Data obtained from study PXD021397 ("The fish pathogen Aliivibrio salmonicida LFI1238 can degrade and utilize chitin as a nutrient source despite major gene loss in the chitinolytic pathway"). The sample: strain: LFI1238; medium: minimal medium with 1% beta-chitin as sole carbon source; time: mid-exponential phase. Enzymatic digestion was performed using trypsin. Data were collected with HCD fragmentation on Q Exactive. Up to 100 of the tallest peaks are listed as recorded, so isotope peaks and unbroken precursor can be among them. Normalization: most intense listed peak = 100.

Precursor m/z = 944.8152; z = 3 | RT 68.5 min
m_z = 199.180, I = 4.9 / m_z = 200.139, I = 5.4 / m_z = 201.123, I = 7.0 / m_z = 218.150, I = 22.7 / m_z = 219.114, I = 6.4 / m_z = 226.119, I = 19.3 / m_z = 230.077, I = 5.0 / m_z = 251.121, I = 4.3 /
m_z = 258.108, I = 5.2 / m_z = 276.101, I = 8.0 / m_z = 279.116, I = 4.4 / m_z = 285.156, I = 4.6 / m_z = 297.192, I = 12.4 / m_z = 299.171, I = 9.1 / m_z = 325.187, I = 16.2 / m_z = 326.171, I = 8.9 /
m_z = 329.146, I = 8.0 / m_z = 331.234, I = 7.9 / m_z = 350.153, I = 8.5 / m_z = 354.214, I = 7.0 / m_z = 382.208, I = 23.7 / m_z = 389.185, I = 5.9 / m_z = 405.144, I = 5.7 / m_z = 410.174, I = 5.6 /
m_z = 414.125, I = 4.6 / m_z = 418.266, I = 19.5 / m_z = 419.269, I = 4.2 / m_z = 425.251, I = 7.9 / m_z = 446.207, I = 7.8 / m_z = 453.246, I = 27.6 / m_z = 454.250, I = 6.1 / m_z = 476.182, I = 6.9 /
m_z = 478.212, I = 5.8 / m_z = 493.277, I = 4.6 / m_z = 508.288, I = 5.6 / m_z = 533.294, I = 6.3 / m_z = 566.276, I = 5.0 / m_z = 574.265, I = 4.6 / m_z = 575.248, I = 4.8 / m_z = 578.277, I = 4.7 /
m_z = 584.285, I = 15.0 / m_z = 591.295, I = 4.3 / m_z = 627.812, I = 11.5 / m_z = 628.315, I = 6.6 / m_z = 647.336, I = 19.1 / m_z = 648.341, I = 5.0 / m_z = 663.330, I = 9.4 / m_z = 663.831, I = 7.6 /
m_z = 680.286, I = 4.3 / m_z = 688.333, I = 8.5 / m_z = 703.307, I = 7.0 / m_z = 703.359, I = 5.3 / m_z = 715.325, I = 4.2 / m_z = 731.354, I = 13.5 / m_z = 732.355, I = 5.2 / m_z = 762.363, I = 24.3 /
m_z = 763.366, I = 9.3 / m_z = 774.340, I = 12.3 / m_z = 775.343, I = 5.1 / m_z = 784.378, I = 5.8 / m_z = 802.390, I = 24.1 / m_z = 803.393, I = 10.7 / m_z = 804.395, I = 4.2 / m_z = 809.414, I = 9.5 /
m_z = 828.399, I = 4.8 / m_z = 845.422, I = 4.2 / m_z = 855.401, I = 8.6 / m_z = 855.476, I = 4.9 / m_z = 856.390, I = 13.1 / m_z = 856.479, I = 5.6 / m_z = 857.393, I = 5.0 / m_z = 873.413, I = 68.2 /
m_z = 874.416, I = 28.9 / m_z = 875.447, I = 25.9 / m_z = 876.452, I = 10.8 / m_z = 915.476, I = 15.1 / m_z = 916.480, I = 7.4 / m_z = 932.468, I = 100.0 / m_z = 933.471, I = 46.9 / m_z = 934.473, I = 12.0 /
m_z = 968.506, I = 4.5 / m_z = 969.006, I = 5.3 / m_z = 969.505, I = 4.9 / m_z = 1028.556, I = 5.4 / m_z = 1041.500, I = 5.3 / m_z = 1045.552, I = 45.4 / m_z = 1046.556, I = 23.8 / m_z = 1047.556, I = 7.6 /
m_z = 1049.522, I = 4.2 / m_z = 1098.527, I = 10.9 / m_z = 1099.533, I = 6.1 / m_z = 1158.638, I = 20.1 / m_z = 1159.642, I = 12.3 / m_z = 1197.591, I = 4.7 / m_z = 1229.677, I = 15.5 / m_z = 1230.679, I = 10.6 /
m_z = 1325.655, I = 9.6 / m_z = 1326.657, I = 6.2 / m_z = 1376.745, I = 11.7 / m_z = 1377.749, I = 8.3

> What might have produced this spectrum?
GQLM[+15.9949]QEAVPAGVGAMFAIIGLDNDSIAK (confidence 0.99)

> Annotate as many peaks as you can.
200.139 → y2-H2O
201.123 → y2-NH3
218.150 → y2
219.114 → int FA
226.119 → int PAG
230.077 → int DN
251.121 → int MF-CO
258.108 → int QE
276.101 → int M[+15.9949]Q
279.116 → int MF
285.156 → int AGVG
299.171 → b3
325.187 → int VPAG
329.146 → int QEA
331.234 → y3
350.153 → int AMF
382.208 → b4-CH4SO
389.185 → int QLM[+15.9949]
405.144 → int M[+15.9949]QE
418.266 → y4
419.269 → y4 isotope
446.207 → b4
453.246 → int PAGVGA
454.250 → int PAGVGA isotope
476.182 → int M[+15.9949]QEA
533.294 → y5
574.265 → b5
647.336 → y6
648.341 → y6 isotope
703.307 → b6
762.363 → y7
763.366 → y7 isotope
774.340 → b7
775.343 → b7 isotope
809.414 → y16-H2O^2
845.422 → a8
855.401 → b8-H2O
856.390 → b8-NH3
857.393 → b8-NH3 isotope
873.413 → b8
874.416 → b8 isotope
875.447 → y8
876.452 → y8 isotope
932.468 → y9
933.471 → y9 isotope
934.473 → y9 2nd isotope
1041.500 → b10
1045.552 → y10
1046.556 → y10 isotope
1047.556 → y10 2nd isotope
1098.527 → b11
1099.533 → b11 isotope
1158.638 → y11
1159.642 → y11 isotope
1197.591 → b12
1229.677 → y12
1230.679 → y12 isotope
1325.655 → b14
1326.657 → b14 isotope
1376.745 → y13
1377.749 → y13 isotope

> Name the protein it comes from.
Malonyl CoA-acyl carrier protein transacylase (fabD, B6EIZ9), residues 118 to 145.

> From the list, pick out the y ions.
y2, y3, y4, y5, y6, y7, y8, y9, y10, y11, y12 and y13.

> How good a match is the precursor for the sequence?
Theoretical m/z 944.8139; mass error +1.4 ppm.